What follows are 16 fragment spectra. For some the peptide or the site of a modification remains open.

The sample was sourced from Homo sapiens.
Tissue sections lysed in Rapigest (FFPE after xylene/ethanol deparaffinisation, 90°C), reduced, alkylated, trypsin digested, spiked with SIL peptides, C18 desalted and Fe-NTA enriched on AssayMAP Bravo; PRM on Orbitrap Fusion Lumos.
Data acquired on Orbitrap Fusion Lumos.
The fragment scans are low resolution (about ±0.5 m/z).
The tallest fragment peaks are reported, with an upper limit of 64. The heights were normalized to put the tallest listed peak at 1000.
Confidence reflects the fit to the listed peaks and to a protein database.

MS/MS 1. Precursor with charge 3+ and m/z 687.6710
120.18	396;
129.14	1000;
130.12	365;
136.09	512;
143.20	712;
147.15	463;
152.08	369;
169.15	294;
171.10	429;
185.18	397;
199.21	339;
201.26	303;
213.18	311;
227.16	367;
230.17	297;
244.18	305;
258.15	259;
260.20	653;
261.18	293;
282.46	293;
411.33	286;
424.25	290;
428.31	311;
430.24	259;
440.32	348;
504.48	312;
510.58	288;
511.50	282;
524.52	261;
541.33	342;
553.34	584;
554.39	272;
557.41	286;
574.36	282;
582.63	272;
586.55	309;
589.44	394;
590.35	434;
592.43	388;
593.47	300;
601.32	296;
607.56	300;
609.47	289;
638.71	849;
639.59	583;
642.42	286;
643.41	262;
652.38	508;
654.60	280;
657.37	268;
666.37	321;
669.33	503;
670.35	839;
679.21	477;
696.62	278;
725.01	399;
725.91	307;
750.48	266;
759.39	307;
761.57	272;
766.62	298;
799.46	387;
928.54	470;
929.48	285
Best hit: GLEQLTKS(+79.97)PVEFVEYNK
Probability: 85%
Lower-ranked matches: GLEQLT(+79.97)KSPVEFVEYNK 10%
Precursor mass error: +2.1 ppm
Cleavages seen: 11 of 16
Ion assignments for the first candidate: 120.18: F immonium | 129.14: y1-H2O | 136.09: Y immonium | 143.20: a2 | 147.15: y1 | 171.10: b2 | 261.18: y2 | 411.33: b4-NH3 | 424.25: y3 | 428.31: b4 | 541.33: b5 | 553.34: y4 | 554.39: y4 isotope | 642.42: b6 | 652.38: y5 | 696.62: b12-H2O++ | 799.46: y6 | 928.54: y7 | 929.48: y7 isotope

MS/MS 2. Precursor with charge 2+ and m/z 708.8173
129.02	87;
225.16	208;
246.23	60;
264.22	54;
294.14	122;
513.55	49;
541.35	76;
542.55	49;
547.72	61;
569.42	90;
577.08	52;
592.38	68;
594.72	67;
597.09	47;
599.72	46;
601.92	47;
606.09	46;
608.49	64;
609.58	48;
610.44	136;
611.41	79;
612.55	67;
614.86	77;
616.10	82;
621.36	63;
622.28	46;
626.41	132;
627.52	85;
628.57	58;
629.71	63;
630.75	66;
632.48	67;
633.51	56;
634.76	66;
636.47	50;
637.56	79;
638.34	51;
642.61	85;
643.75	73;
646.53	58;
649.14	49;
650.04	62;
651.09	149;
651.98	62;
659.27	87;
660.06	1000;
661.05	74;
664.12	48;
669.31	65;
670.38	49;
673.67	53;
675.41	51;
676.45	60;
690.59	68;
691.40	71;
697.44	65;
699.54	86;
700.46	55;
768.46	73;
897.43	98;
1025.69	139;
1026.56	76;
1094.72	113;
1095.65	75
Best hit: SHS(+79.97)KEAAGPPEAR
Probability: 98%
Precursor mass error: +0.4 ppm
Cleavages seen: 8 of 12
Ion assignments: 225.16: b2 | 246.23: y2 | 294.14: b3-H3PO4 | 569.42: y5 | 621.36: a5 | 626.41: y6 | 660.06: prec-H3PO4++ | 697.44: y7 | 768.46: y8 | 897.43: y9 | 1025.69: y10 | 1026.56: y10 isotope | 1094.72: y11-H3PO4 | 1095.65: y11-H3PO4 isotope

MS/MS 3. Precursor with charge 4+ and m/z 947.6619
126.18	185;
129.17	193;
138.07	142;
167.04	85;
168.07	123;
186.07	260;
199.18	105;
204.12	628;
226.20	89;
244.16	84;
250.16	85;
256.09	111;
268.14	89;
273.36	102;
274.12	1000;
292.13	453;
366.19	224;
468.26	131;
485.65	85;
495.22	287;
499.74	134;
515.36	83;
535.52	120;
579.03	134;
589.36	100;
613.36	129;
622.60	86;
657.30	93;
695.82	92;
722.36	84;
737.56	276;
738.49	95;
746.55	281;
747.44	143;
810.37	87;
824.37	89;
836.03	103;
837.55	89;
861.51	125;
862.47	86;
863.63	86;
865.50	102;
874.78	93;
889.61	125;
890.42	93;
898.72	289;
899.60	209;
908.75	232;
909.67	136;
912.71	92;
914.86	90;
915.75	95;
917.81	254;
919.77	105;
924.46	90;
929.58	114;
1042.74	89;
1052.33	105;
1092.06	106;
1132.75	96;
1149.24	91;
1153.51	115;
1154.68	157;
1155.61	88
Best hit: SRGEGSSSLHASSFTPGTSPTSVSSLDEDSDSS(+79.97)PSHK
Probability: 75%
Lower-ranked matches: SRGEGSSSLHASSFTPGTSPTSVSSLDEDSDS(+79.97)SPSHK 15%
Ion assignments for the first candidate: 129.17: y1-H2O | 226.20: b2-H2O | 244.16: b2 | 468.26: y4 | 499.74: b10++ | 579.03: b12++ | 695.82: b14++ | 722.36: y6 | 746.55: b15++ | 861.51: b9 | 862.47: b9 isotope | 924.46: y8 | 1149.24: y22++ | 1153.51: b24++

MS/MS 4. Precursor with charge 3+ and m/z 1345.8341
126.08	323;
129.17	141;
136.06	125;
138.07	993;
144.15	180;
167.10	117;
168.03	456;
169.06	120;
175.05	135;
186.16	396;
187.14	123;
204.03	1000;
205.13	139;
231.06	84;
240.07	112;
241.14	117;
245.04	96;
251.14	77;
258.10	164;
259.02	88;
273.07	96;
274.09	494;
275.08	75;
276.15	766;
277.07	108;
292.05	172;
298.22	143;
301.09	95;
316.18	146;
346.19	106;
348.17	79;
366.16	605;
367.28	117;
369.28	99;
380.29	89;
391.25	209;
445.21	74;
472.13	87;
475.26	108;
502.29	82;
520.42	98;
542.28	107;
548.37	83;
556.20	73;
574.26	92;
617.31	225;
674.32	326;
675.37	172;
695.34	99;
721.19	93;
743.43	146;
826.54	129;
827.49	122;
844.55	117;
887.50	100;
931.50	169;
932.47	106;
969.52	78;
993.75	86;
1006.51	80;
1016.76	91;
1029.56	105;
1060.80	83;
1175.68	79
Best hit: none found

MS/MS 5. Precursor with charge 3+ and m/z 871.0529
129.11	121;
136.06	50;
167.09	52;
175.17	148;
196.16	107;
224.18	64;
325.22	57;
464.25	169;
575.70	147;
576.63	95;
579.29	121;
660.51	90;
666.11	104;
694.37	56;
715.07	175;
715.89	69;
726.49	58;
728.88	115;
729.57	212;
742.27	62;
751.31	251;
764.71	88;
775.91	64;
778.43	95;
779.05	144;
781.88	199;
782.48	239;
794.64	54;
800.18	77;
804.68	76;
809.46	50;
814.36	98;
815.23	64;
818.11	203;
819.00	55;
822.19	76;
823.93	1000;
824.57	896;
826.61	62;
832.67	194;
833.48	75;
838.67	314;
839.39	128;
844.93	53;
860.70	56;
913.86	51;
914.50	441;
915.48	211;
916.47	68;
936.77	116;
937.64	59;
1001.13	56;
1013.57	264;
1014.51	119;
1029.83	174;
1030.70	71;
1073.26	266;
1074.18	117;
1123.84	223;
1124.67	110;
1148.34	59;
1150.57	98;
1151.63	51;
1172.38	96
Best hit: TS(+79.97)PTSGEGARPGGIIHVYGDDSSDR
Probability: 80%
Lower-ranked matches: T(+79.97)SPTSGEGARPGGIIHVYGDDSSDR 15%
Ion assignments for the first candidate: 136.06: Y immonium | 175.17: y1 | 464.25: y4 | 579.29: y5 | 694.37: y6 | 751.31: y7 | 781.88: y23+++ | 794.64: y15++ | 838.67: prec-H3PO4+++ | 914.50: y8 | 915.48: y8 isotope | 936.77: y18++ | 1001.13: y19++ | 1013.57: y9 | 1014.51: y9 isotope | 1029.83: y20++ | 1073.26: y21++ | 1123.84: y22++ | 1150.57: y10 | 1151.63: y10 isotope | 1172.38: y23++

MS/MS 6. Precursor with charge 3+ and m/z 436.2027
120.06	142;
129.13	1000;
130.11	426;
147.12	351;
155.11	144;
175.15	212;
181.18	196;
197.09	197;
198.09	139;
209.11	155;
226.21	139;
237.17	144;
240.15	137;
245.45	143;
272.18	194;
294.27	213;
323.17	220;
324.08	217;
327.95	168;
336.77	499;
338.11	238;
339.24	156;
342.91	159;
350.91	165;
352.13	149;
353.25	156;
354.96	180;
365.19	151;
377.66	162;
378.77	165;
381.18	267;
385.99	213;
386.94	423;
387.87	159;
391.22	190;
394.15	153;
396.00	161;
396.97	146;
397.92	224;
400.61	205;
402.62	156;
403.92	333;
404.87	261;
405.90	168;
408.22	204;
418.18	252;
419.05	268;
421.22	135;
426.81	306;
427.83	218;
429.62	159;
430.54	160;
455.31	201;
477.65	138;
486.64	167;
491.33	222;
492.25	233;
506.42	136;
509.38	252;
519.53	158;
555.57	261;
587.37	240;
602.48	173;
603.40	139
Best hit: VHHS(+79.97)GSIQSFK
Probability: 55%
Lower-ranked matches: VHHSGS(+79.97)IQSFK 40%
Ion assignments for the first candidate: 120.06: F immonium | 129.13: y1-H2O | 147.12: y1 | 237.17: b2 | 294.27: y2 | 350.91: b7-H3PO4++ | 381.18: y3 | 403.92: prec-H3PO4+++ | 509.38: y4

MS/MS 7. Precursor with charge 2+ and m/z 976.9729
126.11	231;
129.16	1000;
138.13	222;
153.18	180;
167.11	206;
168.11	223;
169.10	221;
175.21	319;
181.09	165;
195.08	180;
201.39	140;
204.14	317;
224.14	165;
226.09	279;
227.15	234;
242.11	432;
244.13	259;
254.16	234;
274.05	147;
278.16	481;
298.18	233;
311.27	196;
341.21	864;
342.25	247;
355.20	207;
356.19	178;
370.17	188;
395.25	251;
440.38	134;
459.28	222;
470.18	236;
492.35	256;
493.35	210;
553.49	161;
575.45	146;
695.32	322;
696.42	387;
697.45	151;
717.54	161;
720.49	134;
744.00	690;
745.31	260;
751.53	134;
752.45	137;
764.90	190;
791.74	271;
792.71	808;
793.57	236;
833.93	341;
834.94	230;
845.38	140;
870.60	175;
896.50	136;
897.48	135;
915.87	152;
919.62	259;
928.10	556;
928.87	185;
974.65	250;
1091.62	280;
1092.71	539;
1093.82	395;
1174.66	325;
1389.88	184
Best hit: no reliable match

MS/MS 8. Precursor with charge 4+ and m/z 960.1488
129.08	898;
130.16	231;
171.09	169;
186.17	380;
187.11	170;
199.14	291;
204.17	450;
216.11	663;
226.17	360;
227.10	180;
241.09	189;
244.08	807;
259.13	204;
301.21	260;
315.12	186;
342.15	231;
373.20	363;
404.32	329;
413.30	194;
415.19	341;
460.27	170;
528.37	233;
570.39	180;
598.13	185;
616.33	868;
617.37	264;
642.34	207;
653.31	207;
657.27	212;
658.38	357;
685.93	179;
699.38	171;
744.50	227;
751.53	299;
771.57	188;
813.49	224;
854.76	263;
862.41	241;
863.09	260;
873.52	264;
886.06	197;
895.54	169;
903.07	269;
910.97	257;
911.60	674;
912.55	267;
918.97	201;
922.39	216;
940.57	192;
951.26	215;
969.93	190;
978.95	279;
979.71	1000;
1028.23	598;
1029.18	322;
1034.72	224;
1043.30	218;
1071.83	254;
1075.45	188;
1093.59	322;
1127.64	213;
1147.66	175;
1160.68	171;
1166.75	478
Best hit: NEGNLENEGKPEDEVEPDDEGKS(+79.97)DEEEKPDAEGK
Probability: 99%
Precursor mass error: +3.0 ppm
Cleavages seen: 13 of 33
Ion assignments: 129.08: y1-H2O | 186.17: y2-H2O | 204.17: y2 | 216.11: a2 | 244.08: b2 | 301.21: b3 | 404.32: y4 | 415.19: b4 | 528.37: b5 | 616.33: y6 | 617.37: y6 isotope | 653.31: y17+++ or y18-H3PO4+++ | 657.27: b6 | 658.38: y12-H3PO4++ | 685.93: y18+++ | 744.50: y7 | 771.57: y13++ | 873.52: y8 | 886.06: y23+++ or y24-H3PO4+++ | 978.95: y18-H3PO4++ | 979.71: y17++ | 1028.23: y18++

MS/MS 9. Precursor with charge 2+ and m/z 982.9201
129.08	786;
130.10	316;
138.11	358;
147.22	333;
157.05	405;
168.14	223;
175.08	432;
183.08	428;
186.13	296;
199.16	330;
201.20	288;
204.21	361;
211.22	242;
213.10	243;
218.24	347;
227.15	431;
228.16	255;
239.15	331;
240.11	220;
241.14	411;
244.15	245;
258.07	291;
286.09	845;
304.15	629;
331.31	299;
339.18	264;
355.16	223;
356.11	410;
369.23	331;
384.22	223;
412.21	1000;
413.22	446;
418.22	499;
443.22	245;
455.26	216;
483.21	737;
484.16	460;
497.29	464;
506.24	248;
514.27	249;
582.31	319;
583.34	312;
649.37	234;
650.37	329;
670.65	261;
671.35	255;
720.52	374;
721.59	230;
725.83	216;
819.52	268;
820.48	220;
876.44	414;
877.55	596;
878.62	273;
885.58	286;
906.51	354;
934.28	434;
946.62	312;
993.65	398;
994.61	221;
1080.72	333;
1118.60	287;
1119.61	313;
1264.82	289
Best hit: SSELDAS(+79.97)DSSSSSNLSLAK
Probability: 80%
Lower-ranked matches: SS(+79.97)ELDASDSSSSSNLSLAK 5%; SSELDASDS(+79.97)SSSSNLSLAK 5%
Ion assignments for the first candidate: 129.08: y1-H2O | 147.22: y1 | 157.05: b2-H2O | 175.08: b2 | 201.20: y2-NH3 | 218.24: y2 | 286.09: b3-H2O | 304.15: b3 | 331.31: y3 | 418.22: y4 | 497.29: y10++ | 514.27: b5-H2O | 725.83: y15-H3PO4++ | 819.52: y8 | 906.51: y9 | 934.28: prec-H3PO4++ | 993.65: y10 | 994.61: y10 isotope | 1080.72: y11 | 1264.82: y13-H3PO4

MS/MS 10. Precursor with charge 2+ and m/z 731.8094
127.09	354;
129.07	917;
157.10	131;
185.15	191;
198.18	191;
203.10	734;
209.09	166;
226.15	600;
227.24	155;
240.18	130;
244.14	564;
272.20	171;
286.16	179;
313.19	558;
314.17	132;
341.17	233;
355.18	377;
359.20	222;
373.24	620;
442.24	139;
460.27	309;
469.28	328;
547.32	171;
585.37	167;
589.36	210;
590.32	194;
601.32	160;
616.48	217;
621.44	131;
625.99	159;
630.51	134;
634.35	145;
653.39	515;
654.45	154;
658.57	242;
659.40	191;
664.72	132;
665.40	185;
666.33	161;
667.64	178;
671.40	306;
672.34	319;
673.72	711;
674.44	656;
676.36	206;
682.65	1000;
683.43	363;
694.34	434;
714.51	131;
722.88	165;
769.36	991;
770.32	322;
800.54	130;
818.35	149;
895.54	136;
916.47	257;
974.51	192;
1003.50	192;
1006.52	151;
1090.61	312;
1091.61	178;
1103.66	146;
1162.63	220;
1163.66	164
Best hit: DKESSFPSKS(+79.97)SPS
Probability: 70%
Lower-ranked matches: DKESSFPSKSS(+79.97)PS 25%
Ion assignments for the first candidate: 185.15: y2-H2O | 203.10: y2 | 226.15: b2-H2O | 244.14: b2 | 272.20: y3-H2O | 355.18: b3-H2O | 359.20: y4-H3PO4 | 373.24: b3 | 442.24: b4-H2O | 460.27: b4 | 547.32: b5 | 585.37: y5 | 630.51: b12-H3PO4++ | 671.40: y7-H3PO4 | 672.34: y6 | 674.44: y12++ | 676.36: b6-H2O | 682.65: prec-H3PO4++ | 694.34: b6 | 722.88: prec-H2O++ | 769.36: y7 | 770.32: y7 isotope | 916.47: y8 | 1003.50: y9 | 1006.52: b9 | 1090.61: y10 | 1091.61: y10 isotope | 1162.63: b11-H3PO4 | 1163.66: b11-H3PO4 isotope

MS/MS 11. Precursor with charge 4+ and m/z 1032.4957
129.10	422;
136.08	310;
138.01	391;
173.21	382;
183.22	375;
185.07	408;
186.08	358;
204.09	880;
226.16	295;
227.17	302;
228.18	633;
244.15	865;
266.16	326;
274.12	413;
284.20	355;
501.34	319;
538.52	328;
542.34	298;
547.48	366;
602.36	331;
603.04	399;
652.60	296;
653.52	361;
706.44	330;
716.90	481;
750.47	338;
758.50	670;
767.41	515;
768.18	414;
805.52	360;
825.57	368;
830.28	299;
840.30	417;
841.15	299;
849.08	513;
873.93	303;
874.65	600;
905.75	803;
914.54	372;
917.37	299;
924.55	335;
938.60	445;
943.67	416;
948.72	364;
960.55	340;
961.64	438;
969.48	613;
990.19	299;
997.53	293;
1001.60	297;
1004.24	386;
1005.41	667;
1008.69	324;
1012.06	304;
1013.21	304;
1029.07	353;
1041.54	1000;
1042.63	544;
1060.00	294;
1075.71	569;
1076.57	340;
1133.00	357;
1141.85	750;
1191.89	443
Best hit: no confident match

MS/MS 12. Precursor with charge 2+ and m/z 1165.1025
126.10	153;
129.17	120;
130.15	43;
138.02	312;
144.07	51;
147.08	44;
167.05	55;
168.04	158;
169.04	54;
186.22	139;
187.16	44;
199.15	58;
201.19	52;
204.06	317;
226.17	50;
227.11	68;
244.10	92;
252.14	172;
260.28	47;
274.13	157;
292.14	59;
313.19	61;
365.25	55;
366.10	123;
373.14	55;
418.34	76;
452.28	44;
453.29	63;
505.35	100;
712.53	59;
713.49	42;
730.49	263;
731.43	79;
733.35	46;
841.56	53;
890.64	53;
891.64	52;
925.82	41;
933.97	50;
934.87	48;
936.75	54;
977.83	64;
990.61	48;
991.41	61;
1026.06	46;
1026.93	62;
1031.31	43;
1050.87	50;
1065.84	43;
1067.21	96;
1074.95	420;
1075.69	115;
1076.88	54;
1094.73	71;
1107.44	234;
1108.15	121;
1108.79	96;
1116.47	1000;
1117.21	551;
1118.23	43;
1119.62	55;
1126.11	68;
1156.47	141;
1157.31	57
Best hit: T(+79.97)PALSPQRPLTTQQPQSGTLK
Probability: 95%
Precursor mass error: +2.8 ppm
Cleavages seen: 8 of 20
Ion assignments: 129.17: y1-H2O | 147.08: y1 | 252.14: b3-H3PO4 | 260.28: y2 | 365.25: b4-H3PO4 | 418.34: y4 | 452.28: b5-H3PO4 | 505.35: y5 | 712.53: y7-H2O | 730.49: y7 | 731.43: y7 isotope | 841.56: y8-NH3 | 890.64: y16++ | 990.61: y18++ | 1074.95: y20++ | 1116.47: prec-H3PO4++ | 1156.47: prec-H2O++

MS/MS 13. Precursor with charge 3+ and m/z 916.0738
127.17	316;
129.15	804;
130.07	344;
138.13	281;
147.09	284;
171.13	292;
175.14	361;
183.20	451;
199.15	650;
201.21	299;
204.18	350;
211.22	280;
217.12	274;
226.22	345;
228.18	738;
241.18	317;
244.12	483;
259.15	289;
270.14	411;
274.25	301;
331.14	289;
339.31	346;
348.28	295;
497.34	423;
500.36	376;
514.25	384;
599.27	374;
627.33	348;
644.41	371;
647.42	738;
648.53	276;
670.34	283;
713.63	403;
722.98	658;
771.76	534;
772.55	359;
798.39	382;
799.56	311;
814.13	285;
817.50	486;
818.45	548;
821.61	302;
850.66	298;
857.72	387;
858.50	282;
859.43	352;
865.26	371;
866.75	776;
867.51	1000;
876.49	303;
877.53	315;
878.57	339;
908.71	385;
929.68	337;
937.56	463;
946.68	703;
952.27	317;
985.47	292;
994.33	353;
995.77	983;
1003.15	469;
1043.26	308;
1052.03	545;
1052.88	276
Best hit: not identified

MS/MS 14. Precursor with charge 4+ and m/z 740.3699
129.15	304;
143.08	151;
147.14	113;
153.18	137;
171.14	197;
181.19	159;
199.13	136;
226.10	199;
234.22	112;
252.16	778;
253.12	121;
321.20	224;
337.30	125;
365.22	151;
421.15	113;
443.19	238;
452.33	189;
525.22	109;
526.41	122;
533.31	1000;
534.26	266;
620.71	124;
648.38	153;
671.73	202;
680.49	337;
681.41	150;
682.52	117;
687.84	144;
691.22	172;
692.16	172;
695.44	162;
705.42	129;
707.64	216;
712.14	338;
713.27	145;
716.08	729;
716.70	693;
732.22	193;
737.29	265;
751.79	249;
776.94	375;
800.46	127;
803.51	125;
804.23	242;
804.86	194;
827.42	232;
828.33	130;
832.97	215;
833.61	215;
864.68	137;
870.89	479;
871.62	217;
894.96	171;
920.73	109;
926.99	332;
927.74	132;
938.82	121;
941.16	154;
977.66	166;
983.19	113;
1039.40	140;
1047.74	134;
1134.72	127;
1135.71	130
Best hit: TPALS(+79.97)PQRPLTTQQPQSGTLKDPDSSK
Probability: 55%
Lower-ranked matches: T(+79.97)PALSPQRPLTTQQPQSGTLKDPDSSK 30%; TPALSPQRPLT(+79.97)TQQPQSGTLKDPDSSK 5%
Ion assignments for the first candidate: 129.15: y1-H2O | 147.14: y1 | 171.14: a2 | 181.19: b2-H2O | 199.13: b2 | 234.22: y2 | 252.16: b3-H2O | 321.20: y3 | 365.22: b4-H2O | 452.33: b5-H3PO4 | 533.31: y5 | 534.26: y5 isotope | 648.38: y6 | 680.49: y13++ | 716.08: prec-H3PO4++++ | 776.94: b22-H3PO4+++ | 833.61: b8-H3PO4 | 1134.72: y11

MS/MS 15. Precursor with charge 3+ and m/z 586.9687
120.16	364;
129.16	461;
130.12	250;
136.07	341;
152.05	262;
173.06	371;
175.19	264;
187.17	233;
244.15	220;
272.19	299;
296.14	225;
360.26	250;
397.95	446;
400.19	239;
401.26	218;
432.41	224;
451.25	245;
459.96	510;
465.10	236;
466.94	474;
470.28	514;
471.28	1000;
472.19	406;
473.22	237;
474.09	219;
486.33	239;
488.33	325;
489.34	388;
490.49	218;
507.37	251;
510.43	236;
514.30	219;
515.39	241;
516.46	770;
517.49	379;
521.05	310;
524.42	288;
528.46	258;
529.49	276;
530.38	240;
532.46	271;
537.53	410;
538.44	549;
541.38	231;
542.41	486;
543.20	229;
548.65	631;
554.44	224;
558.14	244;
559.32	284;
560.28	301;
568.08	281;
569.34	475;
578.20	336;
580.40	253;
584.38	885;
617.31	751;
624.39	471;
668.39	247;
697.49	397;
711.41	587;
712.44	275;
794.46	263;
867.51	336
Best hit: RAELPGSSS(+79.97)PLLAQPR
Probability: 75%
Lower-ranked matches: RAELPGSS(+79.97)SPLLAQPR 20%
Ion assignments for the first candidate: 129.16: a1 | 175.19: y1 | 272.19: y2 | 397.95: y7++ | 400.19: y3 or b8++ | 432.41: y8-H3PO4++ | 470.28: b4 | 471.28: y4 | 472.19: y4 isotope | 554.44: prec-H3PO4+++ | 559.32: y10-H2O++ | 584.38: y5 | 624.39: b6 | 697.49: y6 | 711.41: b7 | 712.44: b7 isotope | 794.46: y7

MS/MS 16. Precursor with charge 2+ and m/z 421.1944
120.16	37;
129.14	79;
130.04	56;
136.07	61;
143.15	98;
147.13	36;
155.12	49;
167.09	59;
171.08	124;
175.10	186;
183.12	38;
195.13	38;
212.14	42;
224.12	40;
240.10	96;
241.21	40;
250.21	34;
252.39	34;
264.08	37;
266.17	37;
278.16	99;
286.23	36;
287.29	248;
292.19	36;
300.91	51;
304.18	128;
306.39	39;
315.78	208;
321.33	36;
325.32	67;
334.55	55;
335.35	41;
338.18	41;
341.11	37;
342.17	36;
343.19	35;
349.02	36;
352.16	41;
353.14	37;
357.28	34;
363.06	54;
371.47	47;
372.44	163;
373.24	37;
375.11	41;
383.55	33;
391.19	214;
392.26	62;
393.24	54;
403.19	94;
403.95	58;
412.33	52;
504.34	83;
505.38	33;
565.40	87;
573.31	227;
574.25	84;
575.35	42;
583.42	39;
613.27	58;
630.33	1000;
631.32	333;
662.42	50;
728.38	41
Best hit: LGS(+79.97)LSER
Probability: 90%
Precursor mass error: -0.0 ppm
Cleavages seen: 6 of 6
Ion assignments: 143.15: a2 | 171.08: b2 | 175.10: y1 | 240.10: b3-H3PO4 | 287.29: y5-H3PO4++ | 304.18: y2 | 315.78: y6-H3PO4++ | 338.18: b3 | 372.44: prec-H3PO4++ | 391.19: y3 | 392.26: y3 isotope | 504.34: y4 | 505.38: y4 isotope | 573.31: y5-H3PO4 | 574.25: y5-H3PO4 isotope | 630.33: y6-H3PO4 | 631.32: y6-H3PO4 isotope | 728.38: y6